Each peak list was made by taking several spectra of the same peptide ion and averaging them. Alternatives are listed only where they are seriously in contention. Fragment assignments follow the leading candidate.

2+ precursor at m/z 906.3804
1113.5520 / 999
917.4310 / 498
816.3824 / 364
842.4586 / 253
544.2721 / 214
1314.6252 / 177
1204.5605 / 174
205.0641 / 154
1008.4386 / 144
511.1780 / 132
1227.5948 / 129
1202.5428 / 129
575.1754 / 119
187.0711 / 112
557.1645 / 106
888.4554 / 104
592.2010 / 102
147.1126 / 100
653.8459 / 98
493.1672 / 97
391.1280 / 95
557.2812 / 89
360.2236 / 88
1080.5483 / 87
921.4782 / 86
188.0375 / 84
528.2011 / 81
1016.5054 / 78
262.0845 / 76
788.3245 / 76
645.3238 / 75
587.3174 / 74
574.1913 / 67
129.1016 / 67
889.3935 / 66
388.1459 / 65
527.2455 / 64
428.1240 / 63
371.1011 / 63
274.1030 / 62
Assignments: 147.1126 is y1 +K, 360.2236 is y3 +NV, 1008.4386 is y9, 205.0641 is b2 +G[+15.9949]M, 262.0845 is b3 +G, 391.1280 is b4 +E, 592.2010 is b6 +SN, 129.1016 is y1-H2O, 1202.5428 is y11-H2O, 574.1913 is b6-H2O, 575.1754 is b6-NH3
Candidate sequences:
* G[+15.9949]MGESNP[+15.9949]VTGNTC[+57.0215]DNVK - good, 90%
PTMs: oxidation on G1, oxidation on P7 and carbamidomethylation on C13 | Elemental formula: C69H114N22O31S2 | Intensity explained: 20% | Cleavages seen: 7 of 16 | Protein: Outer membrane protein A (ompA, P0A910) | Location: 299-315 | Protein's organism: Escherichia coli | Residues the ladder does not order: G1-M2, S5-N6, P7-V8, T9-D14, N15-V16

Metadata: Sample from Escherichia coli. Fragmentation: HCD.